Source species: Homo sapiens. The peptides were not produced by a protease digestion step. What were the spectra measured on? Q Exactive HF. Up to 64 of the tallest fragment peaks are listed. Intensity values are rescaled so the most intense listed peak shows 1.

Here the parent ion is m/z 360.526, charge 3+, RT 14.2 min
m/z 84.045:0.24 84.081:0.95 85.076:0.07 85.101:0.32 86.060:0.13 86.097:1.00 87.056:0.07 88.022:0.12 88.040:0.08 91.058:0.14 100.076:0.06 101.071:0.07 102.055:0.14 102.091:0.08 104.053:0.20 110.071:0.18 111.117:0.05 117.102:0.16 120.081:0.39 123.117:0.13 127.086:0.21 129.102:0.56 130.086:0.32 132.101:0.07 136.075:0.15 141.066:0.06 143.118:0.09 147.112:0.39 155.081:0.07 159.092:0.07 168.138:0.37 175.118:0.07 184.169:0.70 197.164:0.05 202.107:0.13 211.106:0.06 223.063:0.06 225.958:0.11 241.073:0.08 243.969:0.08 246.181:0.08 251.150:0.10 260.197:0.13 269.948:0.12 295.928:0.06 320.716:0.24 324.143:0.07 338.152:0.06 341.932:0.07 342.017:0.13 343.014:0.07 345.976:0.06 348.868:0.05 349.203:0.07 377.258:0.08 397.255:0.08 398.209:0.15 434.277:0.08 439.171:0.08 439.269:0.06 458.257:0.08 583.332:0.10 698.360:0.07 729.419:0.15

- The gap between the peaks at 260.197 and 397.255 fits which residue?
  Delta = 137.058; match: histidine (H) (residue mass 137.059).

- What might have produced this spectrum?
  VQGPDWHLK
Est. probability: 99%

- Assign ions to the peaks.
  immonium L/I = 86.097, immonium K-NH3 = 84.081, y1-H2O = 129.102, y1 = 147.112, y1-NH3 = 130.086, immonium Q-NH3 = 84.045, immonium H = 110.071, y6^2+ = 398.209, y2 = 260.197, y4 = 583.332, immonium D = 88.040, y3 = 397.255, int DWH = 439.171, y5 = 698.360, immonium Q = 101.071, immonium W = 159.092, b2-NH3 = 211.106

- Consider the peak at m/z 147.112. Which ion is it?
  Ion: y1. m/z: 147.112. Corresponds to the last residue (K), charge 1+.

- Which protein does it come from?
  Neuroblast differentiation-associated protein AHNAK (AHNAK, Q09666), residues 868 to 876.

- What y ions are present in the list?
  y1, y2, y3, y4, y5 and y6.

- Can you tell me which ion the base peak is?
  The annotation at m/z 86.097 is immonium L/I, which stands for the immonium ion of leucine or isoleucine.